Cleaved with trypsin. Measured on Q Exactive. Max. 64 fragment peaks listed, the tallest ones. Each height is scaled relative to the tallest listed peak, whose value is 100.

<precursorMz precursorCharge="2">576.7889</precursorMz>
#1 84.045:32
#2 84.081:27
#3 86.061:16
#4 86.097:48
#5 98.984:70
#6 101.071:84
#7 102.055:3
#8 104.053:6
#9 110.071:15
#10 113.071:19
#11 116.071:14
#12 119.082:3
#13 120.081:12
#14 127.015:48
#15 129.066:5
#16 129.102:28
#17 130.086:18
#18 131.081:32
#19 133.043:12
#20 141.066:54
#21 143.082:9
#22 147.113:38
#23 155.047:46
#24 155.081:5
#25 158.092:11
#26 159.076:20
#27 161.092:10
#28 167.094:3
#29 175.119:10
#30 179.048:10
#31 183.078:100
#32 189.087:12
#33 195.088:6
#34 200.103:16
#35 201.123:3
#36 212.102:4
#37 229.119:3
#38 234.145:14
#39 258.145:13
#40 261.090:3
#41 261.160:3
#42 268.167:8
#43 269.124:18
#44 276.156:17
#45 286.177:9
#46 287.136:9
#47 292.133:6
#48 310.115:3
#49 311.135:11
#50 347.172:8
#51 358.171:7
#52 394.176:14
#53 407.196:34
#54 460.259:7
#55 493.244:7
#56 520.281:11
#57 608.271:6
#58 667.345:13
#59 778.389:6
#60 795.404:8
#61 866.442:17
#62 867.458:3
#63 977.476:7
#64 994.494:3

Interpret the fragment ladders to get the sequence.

Neutral mass 1151.563 Da (precursor m/z 576.7889, 2+).

y series read C-terminus first; origin at water plus a proton (19.018):
y1 147.113: +128.095 = K
y2 276.156: +129.043 = E
y3 407.196: +131.040 = M
y4 520.281: +113.085 = L/I
y5 667.345: +147.064 = F
y6 795.404: +128.059 = Q
y7 866.442: +71.038 = A
y8 994.494: +128.052 = Q
The last y ion falls 158.08 short of MH+, which corresponds to tentatively A + S, or G + T, order unknown

b ions in order from the N-terminus, measured from a proton (1.007):
b2 159.076: +158.069 = tentatively A + S, or G + T, order unknown
b3 287.136: +128.060 = Q
b4 358.171: +71.035 = A

Result: [158.069]QAQFLMEK, incomplete where a mass is shown. Leu and Ile weigh the same, so both are written L.

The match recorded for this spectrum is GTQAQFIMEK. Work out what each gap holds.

GT accounts for the 158.069 gap (calc. 158.069).
Total: 1151.564 Da calculated, 1151.563 Da from the precursor.

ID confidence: confident
Assignments: 147.113 -> y(1); 276.156 -> y(2); 407.196 -> y(3); 520.281 -> y(4); 667.345 -> y(5); 795.404 -> y(6); 866.442 -> y(7); 994.494 -> y(8); 159.076 -> b(2); 287.136 -> b(3); 358.171 -> b(4); 129.102 -> y(1)-H2O; 130.086 -> y(1)-NH3; 258.145 -> y(2)-H2O; 778.389 -> y(6)-NH3; 977.476 -> y(8)-NH3; 141.066 -> b(2)-H2O; 269.124 -> b(3)-H2O; 131.081 -> a(2); 347.172 -> AQF internal; 84.045 -> imm(E-H2O); 84.081 -> imm(K-NH3); 86.097 -> imm(L/I); 101.071 -> imm(Q); 102.055 -> imm(E); 104.053 -> imm(M); 120.081 -> imm(F)